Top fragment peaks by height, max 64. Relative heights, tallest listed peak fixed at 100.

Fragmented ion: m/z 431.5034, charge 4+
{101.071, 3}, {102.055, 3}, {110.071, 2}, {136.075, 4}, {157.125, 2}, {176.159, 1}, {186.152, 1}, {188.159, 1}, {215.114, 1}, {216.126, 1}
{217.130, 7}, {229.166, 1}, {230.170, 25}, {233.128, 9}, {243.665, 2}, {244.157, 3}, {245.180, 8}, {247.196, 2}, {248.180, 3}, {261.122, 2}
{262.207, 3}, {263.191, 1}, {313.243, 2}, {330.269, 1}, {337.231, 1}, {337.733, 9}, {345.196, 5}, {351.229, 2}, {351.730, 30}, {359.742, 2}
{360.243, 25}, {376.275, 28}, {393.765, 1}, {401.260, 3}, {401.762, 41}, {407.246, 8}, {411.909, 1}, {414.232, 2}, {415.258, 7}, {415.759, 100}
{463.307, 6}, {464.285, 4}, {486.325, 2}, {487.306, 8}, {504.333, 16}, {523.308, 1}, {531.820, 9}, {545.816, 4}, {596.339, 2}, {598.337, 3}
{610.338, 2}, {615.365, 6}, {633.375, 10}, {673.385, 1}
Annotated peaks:
y1: 376.275
y2: 504.333
y3: 633.375
b1: 345.196
b2^2: 351.730
b3^2: 415.759
b4^2: 464.285
b5^2: 545.816
b6^2: 610.338
y2-H2O: 486.325
y2-NH3: 487.306
y2-NH3^2: 244.157
y3-H2O: 615.365
b3-NH3^2: 407.246
int(PY-CO): 233.128
int(PY): 261.122
Imm-Q: 101.071
Imm-E: 102.055
Imm-Y: 136.075
intact tag: 230.170
Sequence: (+229.16)-DK(+229.16)QPYEQK(+229.16)
Estimated confidence: 0.99
PTMs: a TMT 6/10/11-plex tag on the N-terminus, a TMT 6/10/11-plex tag on K2 and a TMT 6/10/11-plex tag on K8
Mass error: -4.4 ppm
Explained intensity: 63%
Source protein: High mobility group protein B2 (Hmgb2, P30681)
Protein positions: 140-147
Species: Mus musculus
Order not shown by the fragments: none

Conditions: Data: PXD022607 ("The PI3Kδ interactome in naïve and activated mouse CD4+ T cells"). Organism(s): Mus musculus. Conditions of this sample: material: CD4+ T cell blasts; extract: streptavidin affinity purification; mixed: p110δ-AviTag vs control pull-down, unstimulated vs TCR-stimulated. Protease: trypsin. Which instrument and fragmentation? Q Exactive Plus and HCD.